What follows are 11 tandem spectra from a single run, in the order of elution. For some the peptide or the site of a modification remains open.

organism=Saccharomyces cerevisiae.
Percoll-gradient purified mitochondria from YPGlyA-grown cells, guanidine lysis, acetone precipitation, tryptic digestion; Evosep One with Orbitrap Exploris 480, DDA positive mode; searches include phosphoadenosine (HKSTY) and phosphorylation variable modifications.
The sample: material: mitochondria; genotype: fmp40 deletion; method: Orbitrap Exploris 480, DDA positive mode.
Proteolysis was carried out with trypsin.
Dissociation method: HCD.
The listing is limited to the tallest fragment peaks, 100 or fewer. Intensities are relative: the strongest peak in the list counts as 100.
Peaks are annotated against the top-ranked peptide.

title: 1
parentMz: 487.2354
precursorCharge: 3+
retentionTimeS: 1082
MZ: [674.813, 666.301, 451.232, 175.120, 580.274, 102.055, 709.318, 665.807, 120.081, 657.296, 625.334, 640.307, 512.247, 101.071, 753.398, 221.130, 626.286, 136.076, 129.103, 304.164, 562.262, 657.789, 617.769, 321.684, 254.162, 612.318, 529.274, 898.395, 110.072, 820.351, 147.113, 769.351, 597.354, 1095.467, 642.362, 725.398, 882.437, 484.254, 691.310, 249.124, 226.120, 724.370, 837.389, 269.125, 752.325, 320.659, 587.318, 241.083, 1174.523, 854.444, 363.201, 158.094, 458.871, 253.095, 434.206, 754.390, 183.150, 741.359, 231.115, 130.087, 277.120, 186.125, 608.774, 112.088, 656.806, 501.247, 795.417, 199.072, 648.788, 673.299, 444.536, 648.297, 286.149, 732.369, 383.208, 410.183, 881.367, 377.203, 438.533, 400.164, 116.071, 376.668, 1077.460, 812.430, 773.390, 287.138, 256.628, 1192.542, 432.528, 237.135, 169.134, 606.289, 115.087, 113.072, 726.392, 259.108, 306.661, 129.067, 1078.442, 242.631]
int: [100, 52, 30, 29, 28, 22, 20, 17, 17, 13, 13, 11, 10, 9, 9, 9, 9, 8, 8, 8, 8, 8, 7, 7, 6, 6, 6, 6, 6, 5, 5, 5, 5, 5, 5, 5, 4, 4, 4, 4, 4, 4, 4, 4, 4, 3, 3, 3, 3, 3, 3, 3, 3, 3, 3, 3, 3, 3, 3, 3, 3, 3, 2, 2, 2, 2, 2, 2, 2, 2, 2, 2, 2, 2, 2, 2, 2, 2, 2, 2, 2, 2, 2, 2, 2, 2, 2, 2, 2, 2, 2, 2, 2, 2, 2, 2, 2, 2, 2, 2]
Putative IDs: none found

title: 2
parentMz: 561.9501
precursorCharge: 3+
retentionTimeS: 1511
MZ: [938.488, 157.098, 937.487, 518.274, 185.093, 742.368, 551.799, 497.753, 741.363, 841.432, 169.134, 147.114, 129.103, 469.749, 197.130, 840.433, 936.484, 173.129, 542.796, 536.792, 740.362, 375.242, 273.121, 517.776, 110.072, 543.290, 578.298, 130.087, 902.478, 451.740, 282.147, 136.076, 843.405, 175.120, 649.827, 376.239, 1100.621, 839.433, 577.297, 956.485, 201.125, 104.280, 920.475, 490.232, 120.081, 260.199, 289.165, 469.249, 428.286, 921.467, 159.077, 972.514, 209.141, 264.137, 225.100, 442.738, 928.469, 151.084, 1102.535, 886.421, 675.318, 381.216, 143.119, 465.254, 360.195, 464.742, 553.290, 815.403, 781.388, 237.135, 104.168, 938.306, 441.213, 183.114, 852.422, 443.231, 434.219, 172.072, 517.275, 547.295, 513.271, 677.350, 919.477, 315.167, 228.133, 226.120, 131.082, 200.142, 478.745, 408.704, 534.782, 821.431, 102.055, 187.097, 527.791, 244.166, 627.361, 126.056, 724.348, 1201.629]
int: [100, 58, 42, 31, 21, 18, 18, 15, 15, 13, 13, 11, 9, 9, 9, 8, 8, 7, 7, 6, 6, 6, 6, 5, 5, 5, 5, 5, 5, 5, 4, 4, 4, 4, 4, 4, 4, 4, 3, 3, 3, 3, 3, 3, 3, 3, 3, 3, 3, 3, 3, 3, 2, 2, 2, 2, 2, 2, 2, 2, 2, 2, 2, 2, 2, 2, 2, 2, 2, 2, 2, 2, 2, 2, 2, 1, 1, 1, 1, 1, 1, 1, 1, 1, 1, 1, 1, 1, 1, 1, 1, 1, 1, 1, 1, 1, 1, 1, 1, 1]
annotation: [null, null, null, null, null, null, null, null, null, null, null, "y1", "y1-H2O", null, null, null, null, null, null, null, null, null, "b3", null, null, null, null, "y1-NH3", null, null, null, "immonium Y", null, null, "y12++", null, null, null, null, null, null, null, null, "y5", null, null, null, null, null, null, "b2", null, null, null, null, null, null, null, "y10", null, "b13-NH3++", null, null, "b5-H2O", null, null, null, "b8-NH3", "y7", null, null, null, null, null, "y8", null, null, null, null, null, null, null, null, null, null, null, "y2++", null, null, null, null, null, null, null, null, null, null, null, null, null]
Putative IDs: {"TGNLPVYSAYKN(deam)GGNK": "60%", "TGNLPVYSAYKNGGN(deam)K": "10%"}

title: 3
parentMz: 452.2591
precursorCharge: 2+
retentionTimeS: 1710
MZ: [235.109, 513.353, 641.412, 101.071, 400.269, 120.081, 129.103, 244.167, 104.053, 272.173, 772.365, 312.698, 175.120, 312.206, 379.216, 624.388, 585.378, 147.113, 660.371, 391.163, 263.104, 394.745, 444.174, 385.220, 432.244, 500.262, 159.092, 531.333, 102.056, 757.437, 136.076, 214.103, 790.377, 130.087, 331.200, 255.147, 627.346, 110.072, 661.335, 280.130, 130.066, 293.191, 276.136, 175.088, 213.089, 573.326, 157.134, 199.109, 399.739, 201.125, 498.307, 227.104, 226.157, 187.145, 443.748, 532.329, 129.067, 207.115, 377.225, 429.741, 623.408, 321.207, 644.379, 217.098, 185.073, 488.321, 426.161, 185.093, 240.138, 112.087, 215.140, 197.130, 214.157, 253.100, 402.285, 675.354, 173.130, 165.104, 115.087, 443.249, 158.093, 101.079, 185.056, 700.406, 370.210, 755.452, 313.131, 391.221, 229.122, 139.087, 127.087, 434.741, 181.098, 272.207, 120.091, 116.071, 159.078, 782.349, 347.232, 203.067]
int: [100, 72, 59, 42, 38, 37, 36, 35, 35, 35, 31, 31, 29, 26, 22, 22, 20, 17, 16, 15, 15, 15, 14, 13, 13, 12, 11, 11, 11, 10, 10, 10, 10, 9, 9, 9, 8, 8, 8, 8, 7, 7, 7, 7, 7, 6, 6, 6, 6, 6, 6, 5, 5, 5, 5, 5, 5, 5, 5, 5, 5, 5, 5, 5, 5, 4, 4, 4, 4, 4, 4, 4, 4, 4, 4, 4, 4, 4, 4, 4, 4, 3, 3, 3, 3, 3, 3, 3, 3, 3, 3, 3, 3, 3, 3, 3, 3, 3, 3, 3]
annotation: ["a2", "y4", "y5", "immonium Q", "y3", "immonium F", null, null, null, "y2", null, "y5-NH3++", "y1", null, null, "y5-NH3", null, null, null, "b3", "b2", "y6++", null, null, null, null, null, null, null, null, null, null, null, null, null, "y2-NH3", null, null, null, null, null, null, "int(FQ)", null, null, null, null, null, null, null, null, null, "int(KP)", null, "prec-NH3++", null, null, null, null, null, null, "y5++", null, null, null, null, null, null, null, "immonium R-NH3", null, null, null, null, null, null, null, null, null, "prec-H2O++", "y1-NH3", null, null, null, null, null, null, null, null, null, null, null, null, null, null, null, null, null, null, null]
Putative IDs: {"DFQIKPR": "99%"}

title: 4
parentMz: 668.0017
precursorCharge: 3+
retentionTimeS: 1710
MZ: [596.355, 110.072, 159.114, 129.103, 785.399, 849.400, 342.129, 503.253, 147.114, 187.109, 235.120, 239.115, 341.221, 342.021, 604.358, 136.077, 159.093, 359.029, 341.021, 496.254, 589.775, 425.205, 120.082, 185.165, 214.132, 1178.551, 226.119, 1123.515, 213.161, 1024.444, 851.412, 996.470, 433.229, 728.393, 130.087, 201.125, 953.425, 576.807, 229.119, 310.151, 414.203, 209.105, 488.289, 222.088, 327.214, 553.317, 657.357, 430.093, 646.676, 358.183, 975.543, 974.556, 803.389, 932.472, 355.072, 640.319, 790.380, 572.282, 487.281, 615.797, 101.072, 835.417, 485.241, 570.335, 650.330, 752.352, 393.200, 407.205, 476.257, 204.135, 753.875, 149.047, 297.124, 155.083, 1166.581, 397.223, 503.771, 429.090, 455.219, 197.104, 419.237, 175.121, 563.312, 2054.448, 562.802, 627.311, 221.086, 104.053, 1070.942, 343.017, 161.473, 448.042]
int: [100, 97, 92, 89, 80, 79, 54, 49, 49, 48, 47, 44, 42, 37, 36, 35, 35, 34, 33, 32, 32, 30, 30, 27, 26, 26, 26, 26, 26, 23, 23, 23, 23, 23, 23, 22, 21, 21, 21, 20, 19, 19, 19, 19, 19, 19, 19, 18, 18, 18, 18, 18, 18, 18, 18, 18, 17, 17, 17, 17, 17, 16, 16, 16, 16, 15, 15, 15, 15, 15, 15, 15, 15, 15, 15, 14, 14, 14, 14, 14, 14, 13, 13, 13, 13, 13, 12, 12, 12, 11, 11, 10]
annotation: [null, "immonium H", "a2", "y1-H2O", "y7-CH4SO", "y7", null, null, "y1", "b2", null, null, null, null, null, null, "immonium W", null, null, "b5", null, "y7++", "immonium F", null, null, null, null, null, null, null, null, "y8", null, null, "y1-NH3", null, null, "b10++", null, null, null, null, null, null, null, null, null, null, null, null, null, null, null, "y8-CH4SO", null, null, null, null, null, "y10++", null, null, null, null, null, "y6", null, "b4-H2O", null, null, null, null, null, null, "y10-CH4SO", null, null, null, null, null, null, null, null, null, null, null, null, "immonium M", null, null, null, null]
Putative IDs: {"SVTHAFKPHFPGM(ox)TNWK selected as M+1": "90%"}

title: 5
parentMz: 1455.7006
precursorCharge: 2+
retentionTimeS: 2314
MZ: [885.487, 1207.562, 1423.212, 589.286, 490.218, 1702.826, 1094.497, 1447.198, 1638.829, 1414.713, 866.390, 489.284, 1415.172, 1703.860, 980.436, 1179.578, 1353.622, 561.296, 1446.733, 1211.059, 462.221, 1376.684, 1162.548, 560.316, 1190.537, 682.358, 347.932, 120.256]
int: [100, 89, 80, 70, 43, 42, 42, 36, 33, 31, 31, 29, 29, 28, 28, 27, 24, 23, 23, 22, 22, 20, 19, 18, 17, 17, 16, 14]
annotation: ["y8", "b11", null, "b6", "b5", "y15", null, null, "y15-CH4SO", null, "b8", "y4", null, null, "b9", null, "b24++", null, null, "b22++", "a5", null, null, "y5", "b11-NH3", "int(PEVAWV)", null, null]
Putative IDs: {"TGHGHVNYNNIPSVM(ox)YSHPEVAWVGK selected as M+1": "90%"}

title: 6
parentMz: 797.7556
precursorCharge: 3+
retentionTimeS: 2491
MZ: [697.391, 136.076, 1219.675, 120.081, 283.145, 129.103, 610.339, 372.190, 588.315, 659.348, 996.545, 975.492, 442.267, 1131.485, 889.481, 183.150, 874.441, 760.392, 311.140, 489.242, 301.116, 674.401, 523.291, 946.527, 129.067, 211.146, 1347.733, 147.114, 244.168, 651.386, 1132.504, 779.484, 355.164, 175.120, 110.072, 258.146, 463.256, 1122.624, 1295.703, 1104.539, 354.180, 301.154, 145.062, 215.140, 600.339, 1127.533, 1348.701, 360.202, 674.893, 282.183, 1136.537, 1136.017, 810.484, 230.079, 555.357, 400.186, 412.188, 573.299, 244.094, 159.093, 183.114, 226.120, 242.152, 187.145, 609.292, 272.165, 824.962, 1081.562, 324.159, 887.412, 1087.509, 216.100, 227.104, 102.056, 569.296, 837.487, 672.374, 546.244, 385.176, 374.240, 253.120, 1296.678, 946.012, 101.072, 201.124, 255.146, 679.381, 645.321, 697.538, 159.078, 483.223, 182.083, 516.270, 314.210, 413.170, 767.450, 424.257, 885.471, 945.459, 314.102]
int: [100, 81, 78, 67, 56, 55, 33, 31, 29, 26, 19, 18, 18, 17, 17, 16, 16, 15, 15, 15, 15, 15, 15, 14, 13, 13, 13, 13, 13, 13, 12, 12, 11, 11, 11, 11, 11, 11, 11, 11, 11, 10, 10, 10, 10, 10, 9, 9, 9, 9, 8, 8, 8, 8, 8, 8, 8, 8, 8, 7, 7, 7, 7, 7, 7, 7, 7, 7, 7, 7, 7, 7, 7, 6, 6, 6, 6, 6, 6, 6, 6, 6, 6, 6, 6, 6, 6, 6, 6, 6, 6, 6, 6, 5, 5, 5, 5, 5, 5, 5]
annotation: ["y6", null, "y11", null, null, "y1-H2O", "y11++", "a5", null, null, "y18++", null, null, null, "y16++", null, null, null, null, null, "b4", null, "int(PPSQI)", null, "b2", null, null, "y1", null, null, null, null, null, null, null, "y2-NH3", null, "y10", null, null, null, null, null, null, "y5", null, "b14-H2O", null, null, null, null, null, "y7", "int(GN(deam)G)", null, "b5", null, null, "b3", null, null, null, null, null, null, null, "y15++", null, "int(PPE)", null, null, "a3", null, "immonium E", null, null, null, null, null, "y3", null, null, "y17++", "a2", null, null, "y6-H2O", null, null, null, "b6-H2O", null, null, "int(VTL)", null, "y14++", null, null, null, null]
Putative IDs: {"AGN(deam)GVTLEDSVKPPSQIPPEVQK": "98%"}

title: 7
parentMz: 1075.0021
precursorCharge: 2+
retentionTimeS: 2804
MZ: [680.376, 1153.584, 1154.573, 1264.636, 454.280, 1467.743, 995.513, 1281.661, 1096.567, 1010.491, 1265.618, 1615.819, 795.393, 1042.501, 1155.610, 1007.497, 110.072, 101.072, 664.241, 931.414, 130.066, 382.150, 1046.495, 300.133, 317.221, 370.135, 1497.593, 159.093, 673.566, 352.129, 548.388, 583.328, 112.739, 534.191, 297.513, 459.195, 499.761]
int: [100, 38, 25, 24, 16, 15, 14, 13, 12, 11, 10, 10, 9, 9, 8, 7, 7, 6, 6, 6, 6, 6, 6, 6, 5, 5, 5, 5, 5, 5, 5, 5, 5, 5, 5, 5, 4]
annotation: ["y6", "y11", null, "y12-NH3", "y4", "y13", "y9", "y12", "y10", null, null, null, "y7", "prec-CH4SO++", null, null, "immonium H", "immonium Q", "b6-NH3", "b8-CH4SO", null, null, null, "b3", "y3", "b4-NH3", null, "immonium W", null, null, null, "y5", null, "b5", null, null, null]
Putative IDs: {"GNQSM(ox)FWQGTSLDPEHGIK selected as M+1": "99%"}

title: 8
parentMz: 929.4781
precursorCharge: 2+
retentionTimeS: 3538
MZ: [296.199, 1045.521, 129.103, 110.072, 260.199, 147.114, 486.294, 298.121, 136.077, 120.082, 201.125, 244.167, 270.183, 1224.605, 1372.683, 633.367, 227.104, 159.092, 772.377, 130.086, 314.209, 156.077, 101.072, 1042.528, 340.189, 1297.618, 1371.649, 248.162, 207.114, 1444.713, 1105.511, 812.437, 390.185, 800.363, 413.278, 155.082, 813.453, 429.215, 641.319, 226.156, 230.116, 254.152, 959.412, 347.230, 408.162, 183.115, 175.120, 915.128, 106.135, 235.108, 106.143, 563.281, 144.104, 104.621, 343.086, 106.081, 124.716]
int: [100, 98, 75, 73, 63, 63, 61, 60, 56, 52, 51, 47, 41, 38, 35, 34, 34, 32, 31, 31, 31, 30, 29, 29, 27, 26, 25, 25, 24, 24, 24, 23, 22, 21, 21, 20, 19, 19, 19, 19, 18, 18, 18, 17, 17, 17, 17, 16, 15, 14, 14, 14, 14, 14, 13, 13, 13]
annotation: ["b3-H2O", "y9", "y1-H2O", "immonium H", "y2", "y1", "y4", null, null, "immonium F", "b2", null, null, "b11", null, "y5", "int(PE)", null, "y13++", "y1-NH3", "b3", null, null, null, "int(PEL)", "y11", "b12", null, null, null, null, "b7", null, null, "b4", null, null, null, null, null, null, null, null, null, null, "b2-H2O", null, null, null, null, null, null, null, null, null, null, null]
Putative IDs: {"VTIVFDHPAEDFPELK selected as M+1": "99%"}

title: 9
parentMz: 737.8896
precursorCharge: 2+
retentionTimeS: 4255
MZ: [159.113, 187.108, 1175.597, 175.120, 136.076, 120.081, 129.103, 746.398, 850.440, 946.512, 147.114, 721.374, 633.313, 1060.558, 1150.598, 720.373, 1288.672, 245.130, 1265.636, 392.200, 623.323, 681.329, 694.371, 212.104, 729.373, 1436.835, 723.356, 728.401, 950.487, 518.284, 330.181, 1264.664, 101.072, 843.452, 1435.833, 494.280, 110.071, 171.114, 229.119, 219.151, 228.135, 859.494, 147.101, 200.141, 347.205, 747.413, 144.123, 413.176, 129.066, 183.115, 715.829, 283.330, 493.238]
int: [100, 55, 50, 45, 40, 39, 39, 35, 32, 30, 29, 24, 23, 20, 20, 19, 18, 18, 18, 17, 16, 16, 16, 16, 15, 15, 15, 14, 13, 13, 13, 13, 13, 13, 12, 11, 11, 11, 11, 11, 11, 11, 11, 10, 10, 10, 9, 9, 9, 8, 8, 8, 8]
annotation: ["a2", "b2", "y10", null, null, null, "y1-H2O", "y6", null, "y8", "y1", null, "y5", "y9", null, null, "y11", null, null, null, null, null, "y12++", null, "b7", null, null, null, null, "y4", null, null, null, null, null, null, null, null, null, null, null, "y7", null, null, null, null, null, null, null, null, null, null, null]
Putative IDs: {"SVLN(deam)NSLLDELEK": "98%"}

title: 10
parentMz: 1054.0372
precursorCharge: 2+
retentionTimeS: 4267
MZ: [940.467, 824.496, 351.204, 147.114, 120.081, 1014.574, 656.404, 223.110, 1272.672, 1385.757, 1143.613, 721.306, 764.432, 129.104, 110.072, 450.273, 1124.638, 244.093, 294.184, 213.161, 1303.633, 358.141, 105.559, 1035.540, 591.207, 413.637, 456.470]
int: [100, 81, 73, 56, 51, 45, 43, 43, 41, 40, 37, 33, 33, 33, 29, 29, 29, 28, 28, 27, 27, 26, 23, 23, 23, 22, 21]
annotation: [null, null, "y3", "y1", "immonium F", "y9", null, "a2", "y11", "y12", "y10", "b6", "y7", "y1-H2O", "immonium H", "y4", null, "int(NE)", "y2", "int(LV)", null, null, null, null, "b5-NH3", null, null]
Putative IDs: {"SYNENLLEEHLNSLVGFK selected as M+1": "99%"}

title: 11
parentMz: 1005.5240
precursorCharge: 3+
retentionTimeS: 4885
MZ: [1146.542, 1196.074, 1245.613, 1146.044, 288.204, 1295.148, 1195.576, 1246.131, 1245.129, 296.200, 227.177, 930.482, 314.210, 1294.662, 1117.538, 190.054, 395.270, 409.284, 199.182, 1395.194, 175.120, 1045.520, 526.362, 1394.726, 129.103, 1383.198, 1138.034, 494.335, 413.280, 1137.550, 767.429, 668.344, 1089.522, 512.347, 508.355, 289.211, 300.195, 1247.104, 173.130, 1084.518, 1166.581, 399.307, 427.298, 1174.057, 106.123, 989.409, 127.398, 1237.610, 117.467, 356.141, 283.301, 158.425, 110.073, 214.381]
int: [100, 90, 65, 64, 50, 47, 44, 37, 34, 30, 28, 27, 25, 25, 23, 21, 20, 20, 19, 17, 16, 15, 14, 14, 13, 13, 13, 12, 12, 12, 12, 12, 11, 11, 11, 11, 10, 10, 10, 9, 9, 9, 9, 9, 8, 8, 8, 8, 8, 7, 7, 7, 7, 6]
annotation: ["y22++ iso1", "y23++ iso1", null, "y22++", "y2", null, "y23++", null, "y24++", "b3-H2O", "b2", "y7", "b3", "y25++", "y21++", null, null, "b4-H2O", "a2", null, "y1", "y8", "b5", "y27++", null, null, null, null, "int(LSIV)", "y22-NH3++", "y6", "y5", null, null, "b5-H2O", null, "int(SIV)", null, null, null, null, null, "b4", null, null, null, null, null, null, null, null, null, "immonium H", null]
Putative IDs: {"LLSIVVVGGGPTGVEAAGELQDYVHQDLR plus a sodium ion in place of a proton (+21.982 Da), site not determined": "40%"}